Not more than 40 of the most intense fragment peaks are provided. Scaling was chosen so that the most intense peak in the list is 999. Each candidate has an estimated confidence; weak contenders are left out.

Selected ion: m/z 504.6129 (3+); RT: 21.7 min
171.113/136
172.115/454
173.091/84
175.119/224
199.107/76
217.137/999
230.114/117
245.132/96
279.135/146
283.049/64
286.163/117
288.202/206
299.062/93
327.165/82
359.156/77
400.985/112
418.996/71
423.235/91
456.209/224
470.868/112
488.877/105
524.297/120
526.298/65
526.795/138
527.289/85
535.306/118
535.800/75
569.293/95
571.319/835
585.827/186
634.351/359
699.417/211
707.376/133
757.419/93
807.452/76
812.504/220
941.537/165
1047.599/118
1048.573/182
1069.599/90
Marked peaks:
int(PT-CO): 171.113
y1: 175.119
int(PT): 199.107
a2: 217.137
int(TQ): 230.114
b2: 245.132
y5 2+: 286.163
y2: 288.202
int(PTQ): 327.165
int(TQE): 359.156
y11 3+: 423.235
int(PTQE): 456.209
y9-H2O 2+: 526.298
y9-NH3 2+: 526.795
y9 2+: 535.306
int(PTQEL): 569.293
y5: 571.319
y10 2+: 585.827
y11 2+: 634.351
y6: 699.417
y7: 812.504
y8: 941.537
y9: 1069.599
Shortlist:
1. MIPTQELKPGELR - 99%
Bonds covered: 9 of 12; Observed mass: 1510.817 Da; Termini: one end was not made by the enzyme

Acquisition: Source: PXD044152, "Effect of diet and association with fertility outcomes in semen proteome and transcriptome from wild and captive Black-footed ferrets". The sample under study is from Mustela nigripes. Sample conditions: material: semen (pooled by diet group); method: C18 nanoLC 60 min, Orbitrap Exploris 480, data-dependent acquisition. Proteins were cut into peptides with trypsin.